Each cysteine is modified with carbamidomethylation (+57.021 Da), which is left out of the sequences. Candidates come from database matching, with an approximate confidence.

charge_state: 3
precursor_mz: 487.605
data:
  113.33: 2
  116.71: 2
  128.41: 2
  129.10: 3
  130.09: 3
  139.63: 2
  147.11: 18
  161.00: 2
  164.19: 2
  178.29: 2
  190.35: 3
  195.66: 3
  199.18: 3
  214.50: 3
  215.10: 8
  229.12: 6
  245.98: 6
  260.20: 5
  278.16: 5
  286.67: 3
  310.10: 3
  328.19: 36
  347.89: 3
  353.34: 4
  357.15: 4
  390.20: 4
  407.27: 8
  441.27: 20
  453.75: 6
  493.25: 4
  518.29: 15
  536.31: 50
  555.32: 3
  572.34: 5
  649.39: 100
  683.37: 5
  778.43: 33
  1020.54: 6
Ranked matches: {"VDLLNQEIEFLK": "99%"}
Modifications: none
Molecular formula: C67H109N15O21
Calculated monoisotopic mass: 1459.7922 Da
Matched intensity: 84%
Backbone bonds with an ion: 10 of 11
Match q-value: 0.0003
Protein's organism: Homo sapiens
Annotated peaks:
129.10 y1-18
130.09 y1-17
147.11 y1
215.10 b2
229.12 DL internal
260.20 y2
328.19 b3
390.20 IEF internal
407.27 y3
441.27 b4
453.75 y7^2
518.29 y4-18
536.31 y4
555.32 b5
649.39 y5
683.37 b6
778.43 y6
1020.54 y8

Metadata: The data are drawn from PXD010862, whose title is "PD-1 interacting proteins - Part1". The sample comes from Mus musculus. The sample: material: CD4+ effector T cells; extract: Strep-Tactin affinity purification of PD-1 complexes. enzyme=trypsin. MS/MS acquired on Orbitrap Fusion Lumos. Fragment peaks have been charge-reduced to 1+ wherever their charge could be determined.